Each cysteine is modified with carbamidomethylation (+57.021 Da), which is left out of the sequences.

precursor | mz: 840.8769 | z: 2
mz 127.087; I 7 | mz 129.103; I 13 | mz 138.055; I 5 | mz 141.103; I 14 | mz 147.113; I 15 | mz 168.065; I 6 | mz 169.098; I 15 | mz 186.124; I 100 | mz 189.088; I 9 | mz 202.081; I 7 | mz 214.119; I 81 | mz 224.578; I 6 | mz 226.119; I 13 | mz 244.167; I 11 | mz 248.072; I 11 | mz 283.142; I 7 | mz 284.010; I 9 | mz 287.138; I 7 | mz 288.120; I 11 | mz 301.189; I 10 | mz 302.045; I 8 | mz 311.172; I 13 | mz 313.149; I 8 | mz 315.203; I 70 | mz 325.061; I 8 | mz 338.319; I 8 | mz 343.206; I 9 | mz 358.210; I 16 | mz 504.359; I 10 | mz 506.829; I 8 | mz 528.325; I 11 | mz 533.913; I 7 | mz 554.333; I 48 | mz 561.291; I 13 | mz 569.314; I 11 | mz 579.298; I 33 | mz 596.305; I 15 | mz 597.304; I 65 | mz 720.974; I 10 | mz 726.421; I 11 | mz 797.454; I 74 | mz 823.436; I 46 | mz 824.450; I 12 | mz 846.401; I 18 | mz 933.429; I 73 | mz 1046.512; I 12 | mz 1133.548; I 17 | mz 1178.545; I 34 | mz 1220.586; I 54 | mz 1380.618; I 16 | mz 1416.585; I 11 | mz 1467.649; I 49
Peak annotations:
147.113	y1 +K
315.203	y3 +PA
846.401	y8
933.429	y9 +S
1046.512	y10 +L
1133.548	y11 +S
1220.586	y12 +S
1380.618	y13 +C
1467.649	y14 +S
214.119	b2 +NV
129.103	y1-H2O
283.142	b3-H2O
186.124	a2
141.103	internal PA-CO
169.098	internal PA
202.081	internal SN
248.072	internal SC
Plausible peptides:
1. NVSCSSLSNSNSEPAK 0.99
Modified residues: only the fixed ones
Formula: C65H109N21O29S
Calculated monoisotopic mass: 1679.7421 Da
Precursor error: -1.7 ppm
Share of listed intensity explained: 50%
Backbone bonds with an ion: 9 of 15
Stretches of unproven order: N1-V2, N9-E13, P14-A15

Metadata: The sample material stems from Homo sapiens. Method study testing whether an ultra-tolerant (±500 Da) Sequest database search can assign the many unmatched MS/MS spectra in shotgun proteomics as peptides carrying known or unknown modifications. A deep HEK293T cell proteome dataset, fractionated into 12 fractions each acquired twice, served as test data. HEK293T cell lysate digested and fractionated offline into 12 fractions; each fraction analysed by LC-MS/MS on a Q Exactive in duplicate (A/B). Conditions of this sample: strain: HEK293T; material: cells; method: Q Exactive, data-dependent MS/MS. For digestion, trypsin was used. Peptides were fragmented with HCD.